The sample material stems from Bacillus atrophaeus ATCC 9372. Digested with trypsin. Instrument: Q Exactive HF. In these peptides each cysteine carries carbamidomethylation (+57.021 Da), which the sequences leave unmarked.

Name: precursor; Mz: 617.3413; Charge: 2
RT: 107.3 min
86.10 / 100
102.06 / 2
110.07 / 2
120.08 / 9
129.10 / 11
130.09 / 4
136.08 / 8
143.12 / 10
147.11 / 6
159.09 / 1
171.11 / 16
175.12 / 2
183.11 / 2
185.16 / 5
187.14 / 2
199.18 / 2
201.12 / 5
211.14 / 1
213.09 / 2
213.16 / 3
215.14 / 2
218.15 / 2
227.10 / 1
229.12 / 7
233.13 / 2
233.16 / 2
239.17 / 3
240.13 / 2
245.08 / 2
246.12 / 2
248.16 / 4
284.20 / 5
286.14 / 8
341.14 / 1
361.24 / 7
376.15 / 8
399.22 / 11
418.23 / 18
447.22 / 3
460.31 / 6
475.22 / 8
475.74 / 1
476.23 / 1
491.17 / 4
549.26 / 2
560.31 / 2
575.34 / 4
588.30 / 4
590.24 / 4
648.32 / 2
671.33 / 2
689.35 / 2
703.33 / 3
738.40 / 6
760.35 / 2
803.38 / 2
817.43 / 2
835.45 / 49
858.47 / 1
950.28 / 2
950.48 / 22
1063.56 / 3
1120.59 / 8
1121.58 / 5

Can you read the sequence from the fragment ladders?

Converting the precursor at m/z 617.3413 (2+) to neutral mass gives 1232.668 Da.

Start at 19.018 (water plus a proton) and follow the y series from the C-terminus:
y1 147.11: +128.09 = K
y2 248.16: +101.05 = T
y3 361.24: +113.08 = L/I
y4 460.31: +99.07 = V
y5 575.34: +115.03 = D
y6 738.40: +163.06 = Y
y7 835.45: +97.05 = P
y8 950.48: +115.03 = D
y9 1063.56: +113.08 = L/I
y10 1120.59: +57.03 = G
MH+ minus the last y ion: 113.09 = L/I

Here is the b series, read from the N-terminus and starting from a proton (1.007):
b2 171.11: +170.10 = a gap that could be A + V, or G + L/I
b3 284.20: +113.09 = L/I
b4 399.22: +115.02 = D

The match is LGIDPYDVLTK (calculated mass 1232.665 Da). Note that the steps do not separate L from I.

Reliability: very strong, 99%
Peaks accounted for: imm(L/I) at 86.10, y(7) at 835.45, y(8) at 950.48, y(7)(2+) at 418.23, b(2) at 171.11, b(4) at 399.22, y(1)-18 at 129.10, a(2) at 143.12, internal DPY at 376.15, imm(Y) at 136.08, internal PYDV at 475.22, internal GID at 286.14, y(10) at 1120.59, internal ID at 229.12, y(3) at 361.24, y(1) at 147.11, y(4) at 460.31, y(6) at 738.40, b(3) at 284.20, internal ID-28 at 201.12, internal VL-28 at 185.16, y(5) at 575.34, internal PYDVL at 588.30, y(1)-17 at 130.09, internal DPYD at 491.17, y(2) at 248.16, y(9) at 1063.56, internal VL at 213.16, internal LT-28 at 187.14, internal DP at 213.09, internal PYDVLT at 689.35, internal LT at 215.14, y(8)(2+) at 475.74